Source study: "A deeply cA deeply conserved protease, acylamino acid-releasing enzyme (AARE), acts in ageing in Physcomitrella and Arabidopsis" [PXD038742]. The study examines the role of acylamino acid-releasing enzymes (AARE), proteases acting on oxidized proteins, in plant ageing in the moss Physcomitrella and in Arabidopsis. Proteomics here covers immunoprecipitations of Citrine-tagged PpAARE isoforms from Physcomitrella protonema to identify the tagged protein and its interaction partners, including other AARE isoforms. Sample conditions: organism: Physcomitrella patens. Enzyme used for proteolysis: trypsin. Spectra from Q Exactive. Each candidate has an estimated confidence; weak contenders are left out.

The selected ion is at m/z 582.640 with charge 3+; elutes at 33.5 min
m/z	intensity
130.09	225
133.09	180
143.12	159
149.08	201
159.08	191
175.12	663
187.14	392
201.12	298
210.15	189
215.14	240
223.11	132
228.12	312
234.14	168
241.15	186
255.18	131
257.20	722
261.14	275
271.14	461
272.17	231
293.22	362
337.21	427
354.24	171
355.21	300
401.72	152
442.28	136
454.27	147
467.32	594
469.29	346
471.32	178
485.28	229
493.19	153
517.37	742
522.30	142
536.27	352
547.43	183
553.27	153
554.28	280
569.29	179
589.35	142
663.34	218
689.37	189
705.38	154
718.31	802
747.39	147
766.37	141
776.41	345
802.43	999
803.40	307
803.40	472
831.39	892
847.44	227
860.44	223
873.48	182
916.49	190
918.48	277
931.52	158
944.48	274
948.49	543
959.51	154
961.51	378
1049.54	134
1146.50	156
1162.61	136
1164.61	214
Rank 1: STDRSGNILPGTVVDSK
Confidence in the match: good, 90%
Calculated monoisotopic mass: 1744.8955 Da
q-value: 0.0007
Stretches of unproven order: S1-N7, G11-D15, S16-K17
Ions assigned: 130.09 = y(1)-17 | 234.14 = y(2) | 401.72 = y(8)^2+ | 705.38 = y(7) | 718.31 = b(7) | 802.43 = y(8) | 803.40 = a(8) | 831.39 = b(8) | 916.49 = a(9) | 944.48 = b(9)